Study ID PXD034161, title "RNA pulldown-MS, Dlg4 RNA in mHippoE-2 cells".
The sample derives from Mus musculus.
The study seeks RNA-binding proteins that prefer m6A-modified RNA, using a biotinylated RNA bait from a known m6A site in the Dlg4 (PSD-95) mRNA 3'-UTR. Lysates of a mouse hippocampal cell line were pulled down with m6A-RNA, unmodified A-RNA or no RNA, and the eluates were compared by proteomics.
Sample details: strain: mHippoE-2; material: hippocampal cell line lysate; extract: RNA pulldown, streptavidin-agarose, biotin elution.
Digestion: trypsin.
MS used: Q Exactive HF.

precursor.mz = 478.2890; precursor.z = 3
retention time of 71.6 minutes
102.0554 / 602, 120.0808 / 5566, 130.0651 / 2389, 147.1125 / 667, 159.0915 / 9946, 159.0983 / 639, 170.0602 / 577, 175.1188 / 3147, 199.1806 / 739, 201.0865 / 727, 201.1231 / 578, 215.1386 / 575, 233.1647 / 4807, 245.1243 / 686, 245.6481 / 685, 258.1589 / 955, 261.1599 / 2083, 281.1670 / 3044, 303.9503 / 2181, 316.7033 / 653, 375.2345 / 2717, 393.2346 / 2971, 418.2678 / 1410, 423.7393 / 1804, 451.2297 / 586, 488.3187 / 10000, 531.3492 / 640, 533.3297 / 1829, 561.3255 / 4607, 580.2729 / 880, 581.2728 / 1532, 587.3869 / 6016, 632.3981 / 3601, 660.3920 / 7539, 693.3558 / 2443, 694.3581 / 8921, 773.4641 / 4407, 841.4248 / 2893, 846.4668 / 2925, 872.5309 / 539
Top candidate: RHVPAVWVLLSR
Assignment confidence: 99%
Elemental formula: C67H109N21O14
Error: -0.8 ppm
Backbone bonds with an ion: 8 of 11
Organism: Mus musculus
Residues the ladder does not order: R1-V3, L10-S11
Annotated peaks: imm. W 159.0915, y1 175.1188, int(LS) 201.1231, y2-NH3 245.1243, b4^2 245.6481, b5^2 281.1670, y3 375.2345, b3 393.2346, b7^2 423.7393, y4 488.3187, a5 533.3297, b5 561.3255, y5 587.3869, a6 632.3981, b6 660.3920, y6 773.4641, b7 846.4668, y7 872.5309